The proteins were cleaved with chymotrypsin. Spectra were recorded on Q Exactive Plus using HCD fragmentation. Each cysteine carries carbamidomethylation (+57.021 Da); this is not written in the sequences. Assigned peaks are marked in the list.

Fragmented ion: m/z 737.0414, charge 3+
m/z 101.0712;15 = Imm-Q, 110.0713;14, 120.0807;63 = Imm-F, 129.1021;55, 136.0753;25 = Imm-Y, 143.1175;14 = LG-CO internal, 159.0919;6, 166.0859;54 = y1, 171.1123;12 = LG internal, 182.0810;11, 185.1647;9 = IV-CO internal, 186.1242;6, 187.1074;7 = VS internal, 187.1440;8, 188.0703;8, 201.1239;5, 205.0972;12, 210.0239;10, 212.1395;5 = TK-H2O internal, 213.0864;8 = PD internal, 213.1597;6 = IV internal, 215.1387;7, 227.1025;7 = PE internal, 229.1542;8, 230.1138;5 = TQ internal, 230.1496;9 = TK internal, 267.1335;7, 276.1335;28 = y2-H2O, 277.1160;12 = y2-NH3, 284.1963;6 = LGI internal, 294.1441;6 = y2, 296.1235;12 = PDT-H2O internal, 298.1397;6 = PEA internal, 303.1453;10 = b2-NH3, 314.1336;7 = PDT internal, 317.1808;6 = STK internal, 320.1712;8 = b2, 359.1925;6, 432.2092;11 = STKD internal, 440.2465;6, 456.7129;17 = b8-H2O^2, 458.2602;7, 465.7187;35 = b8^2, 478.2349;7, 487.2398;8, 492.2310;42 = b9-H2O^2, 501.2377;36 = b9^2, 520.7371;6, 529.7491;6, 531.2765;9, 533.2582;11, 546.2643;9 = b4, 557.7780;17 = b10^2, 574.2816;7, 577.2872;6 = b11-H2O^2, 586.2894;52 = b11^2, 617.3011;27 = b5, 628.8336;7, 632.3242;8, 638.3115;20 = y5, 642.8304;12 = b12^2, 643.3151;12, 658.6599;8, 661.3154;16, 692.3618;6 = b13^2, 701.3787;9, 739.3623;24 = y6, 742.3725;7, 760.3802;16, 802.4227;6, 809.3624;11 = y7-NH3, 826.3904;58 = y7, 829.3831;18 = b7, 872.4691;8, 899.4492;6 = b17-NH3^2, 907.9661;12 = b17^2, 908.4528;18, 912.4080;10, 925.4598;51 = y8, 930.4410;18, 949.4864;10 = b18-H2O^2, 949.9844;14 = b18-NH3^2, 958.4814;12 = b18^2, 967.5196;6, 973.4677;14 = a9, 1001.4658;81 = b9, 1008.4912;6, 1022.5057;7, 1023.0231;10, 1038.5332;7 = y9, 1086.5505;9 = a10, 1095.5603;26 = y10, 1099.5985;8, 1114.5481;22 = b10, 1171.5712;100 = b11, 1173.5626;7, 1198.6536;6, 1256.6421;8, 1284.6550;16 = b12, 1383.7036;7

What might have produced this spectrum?
YRPEAPDTALGIVSTKDTQF, probability 0.99

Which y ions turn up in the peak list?
y1, y2, y5, y6, y7, y8, y9 and y10.

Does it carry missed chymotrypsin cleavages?
Number missed: 2, directly after Y1 and L10.